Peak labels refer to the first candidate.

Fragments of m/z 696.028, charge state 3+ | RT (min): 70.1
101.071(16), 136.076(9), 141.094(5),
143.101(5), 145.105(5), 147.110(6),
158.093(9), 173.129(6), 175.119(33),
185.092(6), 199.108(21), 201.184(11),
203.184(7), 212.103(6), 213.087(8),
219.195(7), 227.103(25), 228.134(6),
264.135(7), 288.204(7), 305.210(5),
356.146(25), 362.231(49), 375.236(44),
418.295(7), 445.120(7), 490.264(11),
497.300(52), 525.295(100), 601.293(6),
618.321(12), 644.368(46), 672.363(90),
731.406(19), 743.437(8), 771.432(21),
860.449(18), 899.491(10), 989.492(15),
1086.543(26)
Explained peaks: 175.119 y1, 288.204 y2, 375.236 y3, 490.264 y4, 618.321 y5, 731.406 y6, 860.449 y7, 989.492 y8, 1086.543 y9, 362.231 b1, 525.295 b2, 672.363 b3, 771.432 b4, 899.491 b5, 158.093 y1-NH3, 601.293 y5-NH3, 497.300 a2, 644.368 a3, 743.437 a4, 199.108 TP internal, 227.103 PE internal, 228.134 VQ internal, 356.146 PEE internal, 101.071 immonium Q, 136.076 immonium Y, 305.210 tag ion
First choice: [iTRAQ8plex]-GYFVQTPEELQDSLR
Posterior probability: 0.99
Close rivals: nothing close
Modified residues: an iTRAQ 8-plex tag on the N-terminus | Molecular formula: C86[13C]7H144N23[15N]O30 | Monoisotopic mass: 2085.0685 Da | Backbone bonds with an ion: 14 of 14 | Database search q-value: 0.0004 | Residues whose order the peaks leave open: none

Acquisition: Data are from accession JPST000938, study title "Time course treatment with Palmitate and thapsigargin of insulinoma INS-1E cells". The sample comes from Rattus rattus. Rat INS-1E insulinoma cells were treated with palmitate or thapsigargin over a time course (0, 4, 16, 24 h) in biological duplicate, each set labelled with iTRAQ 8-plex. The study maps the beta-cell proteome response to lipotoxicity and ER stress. Cleaved with trypsin. Fragment spectra were generated by HCD and measured on LTQ Orbitrap Velos.